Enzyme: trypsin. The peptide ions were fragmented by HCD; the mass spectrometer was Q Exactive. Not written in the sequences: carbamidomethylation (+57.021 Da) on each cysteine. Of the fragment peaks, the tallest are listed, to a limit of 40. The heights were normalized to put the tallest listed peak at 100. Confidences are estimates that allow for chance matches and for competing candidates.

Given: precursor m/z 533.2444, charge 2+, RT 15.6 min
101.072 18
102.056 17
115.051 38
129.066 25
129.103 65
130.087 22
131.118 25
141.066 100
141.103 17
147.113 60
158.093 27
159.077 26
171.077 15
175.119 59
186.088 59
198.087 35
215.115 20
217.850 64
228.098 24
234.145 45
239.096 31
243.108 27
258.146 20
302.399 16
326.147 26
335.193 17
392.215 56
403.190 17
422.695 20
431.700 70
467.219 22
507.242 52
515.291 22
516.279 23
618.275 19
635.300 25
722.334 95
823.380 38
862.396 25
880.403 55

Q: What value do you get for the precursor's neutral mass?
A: Multiplying (m/z − 1.00728) by 2 gives a neutral mass of 1064.474 Da.

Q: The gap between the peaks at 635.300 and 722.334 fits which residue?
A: The observed gap, 87.034, agrees with the residue mass of serine (S), 87.032.

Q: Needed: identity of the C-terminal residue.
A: K (lysine).

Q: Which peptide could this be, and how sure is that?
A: GGAGTSQDGTSK
Certainty: high, 99%

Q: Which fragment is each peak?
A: [(101.07, "immonium Q"), (115.05, "b2"), (129.07, "int GA"), (129.10, "y1-H2O"), (130.09, "y1-NH3"), (141.07, "int GT-H2O"), (147.11, "y1"), (158.09, "a3"), (159.08, "int GT"), (186.09, "b3"), (215.12, "a4"), (234.15, "y2"), (243.11, "b4"), (326.15, "b5-H2O"), (335.19, "y3"), (392.22, "y4"), (403.19, "y8-H2O 2+"), (431.70, "y9-H2O 2+"), (467.22, "y10-H2O 2+"), (507.24, "y5"), (618.28, "y6-NH3"), (635.30, "y6"), (722.33, "y7"), (823.38, "y8"), (862.40, "y9-H2O"), (880.40, "y9")]

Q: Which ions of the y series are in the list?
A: y1, y2, y3, y4, y5, y6, y7, y8 and y9.

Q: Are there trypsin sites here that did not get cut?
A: None present.

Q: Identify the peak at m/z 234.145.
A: The peak at m/z 234.145 is assigned to y2, which represents the last 2 residues (SK), charge 1+.

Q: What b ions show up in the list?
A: b2, b3 and b4.